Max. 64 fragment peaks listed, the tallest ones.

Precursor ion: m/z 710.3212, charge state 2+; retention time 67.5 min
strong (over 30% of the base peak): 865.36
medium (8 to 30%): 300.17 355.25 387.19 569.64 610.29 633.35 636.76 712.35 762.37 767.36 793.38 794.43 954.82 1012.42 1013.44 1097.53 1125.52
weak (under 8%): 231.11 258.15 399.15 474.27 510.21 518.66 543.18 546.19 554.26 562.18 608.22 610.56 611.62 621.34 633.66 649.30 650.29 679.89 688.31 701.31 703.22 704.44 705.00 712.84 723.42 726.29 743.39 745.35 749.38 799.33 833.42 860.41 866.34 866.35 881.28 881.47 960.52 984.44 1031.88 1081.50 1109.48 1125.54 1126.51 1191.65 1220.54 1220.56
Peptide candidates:
  RTEFDTDFLEF [0.95]
Chemical formula: C65H90N14O22 | Precursor error: -5.3 ppm | Share of listed intensity explained: 34% | Cleavages seen: 6 of 10 | Neutral mass: 1418.628 Da | Cleavage: one end was not made by the enzyme
Peak annotations: 258.15 b2, 387.19 b3, 554.26 b9-H2O²⁺, 649.30 b5, 701.31 precursor-H2O²⁺, 865.36 b7, 1012.42 b8, 1097.53 a9, 1125.52 b9

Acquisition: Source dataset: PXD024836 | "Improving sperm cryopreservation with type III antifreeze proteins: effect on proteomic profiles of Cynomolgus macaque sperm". Sample conditions: organism: Macaca fascicularis; material: sperm. Proteins were proteolysed with trypsin. MS instrument: timsTOF Pro.